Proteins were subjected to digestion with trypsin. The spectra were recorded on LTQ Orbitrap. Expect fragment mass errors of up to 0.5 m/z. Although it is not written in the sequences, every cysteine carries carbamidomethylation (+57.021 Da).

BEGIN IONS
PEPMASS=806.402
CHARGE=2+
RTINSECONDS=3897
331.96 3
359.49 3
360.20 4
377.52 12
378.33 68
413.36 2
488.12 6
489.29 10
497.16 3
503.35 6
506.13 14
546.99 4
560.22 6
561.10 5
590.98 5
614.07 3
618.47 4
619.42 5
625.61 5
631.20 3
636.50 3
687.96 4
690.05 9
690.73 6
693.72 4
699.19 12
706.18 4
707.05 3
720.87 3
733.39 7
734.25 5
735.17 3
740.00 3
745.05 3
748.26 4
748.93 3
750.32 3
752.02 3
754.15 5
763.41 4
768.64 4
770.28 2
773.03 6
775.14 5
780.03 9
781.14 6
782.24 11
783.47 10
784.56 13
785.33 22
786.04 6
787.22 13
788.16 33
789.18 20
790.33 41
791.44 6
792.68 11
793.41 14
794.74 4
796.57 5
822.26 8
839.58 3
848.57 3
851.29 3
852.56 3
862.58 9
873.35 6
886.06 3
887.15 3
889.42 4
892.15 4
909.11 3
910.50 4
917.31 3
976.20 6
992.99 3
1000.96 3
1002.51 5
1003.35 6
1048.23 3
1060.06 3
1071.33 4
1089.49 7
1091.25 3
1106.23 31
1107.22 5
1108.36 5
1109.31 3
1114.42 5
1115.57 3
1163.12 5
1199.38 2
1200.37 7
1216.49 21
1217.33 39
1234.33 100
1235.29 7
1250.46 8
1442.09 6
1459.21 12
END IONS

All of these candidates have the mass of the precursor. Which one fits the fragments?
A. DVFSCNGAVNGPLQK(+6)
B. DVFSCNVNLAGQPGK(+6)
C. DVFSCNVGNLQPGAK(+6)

C - DVFSCNVGNLQPGAK(+6).

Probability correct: 99%
Matched peaks: b11 = 1234.33 | y4 = 378.33 | y8 = 790.33 | b11-17 = 1217.33 | b10 = 1106.23 | b11-18 = 1216.49 | y5 = 506.13 | y13^2 = 699.19 | b7 = 822.26 | y12 = 1250.46 | y7 = 733.39 | b11+i = 1235.29 | y10 = 1003.35 | y5-18 = 488.12 | y8+i = 791.44 | b9-17 = 976.20 | y6 = 619.42 | b5-18 = 590.98 | b10+i = 1107.22 | y9 = 889.42 | b6-17 = 706.18